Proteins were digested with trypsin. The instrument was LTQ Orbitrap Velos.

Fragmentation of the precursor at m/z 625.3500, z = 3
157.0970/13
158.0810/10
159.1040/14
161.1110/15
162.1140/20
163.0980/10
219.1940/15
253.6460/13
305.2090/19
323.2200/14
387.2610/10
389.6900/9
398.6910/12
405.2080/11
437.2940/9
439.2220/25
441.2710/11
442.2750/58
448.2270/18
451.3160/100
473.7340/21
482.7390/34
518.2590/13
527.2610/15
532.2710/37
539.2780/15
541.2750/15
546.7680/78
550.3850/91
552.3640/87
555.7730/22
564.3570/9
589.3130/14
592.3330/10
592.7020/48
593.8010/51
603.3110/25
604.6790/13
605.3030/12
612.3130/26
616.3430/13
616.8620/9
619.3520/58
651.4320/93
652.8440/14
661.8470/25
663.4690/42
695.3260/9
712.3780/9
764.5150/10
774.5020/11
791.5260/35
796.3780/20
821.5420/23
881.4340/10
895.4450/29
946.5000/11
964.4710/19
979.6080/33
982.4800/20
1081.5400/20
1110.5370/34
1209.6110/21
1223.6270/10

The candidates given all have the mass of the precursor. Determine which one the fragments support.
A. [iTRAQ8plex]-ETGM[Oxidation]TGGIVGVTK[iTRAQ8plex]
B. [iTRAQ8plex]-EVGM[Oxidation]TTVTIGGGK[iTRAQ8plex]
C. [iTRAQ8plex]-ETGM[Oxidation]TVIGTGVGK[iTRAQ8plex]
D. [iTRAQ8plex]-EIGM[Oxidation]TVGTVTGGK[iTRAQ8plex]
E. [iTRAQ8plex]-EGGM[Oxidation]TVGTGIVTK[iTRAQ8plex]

Best fit: E

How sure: secure
Fragment assignments:
- 305.2090: tag ion
- 451.3160: y1
- 552.3640: y2
- 619.3520: p-H2O+++
- 651.4320: y3
- 695.3260: b4
- 764.5150: y4
- 796.3780: b5
- 821.5420: y5
- 895.4450: b6
- 979.6080: y7
- 1110.5370: b9
- 1223.6270: b10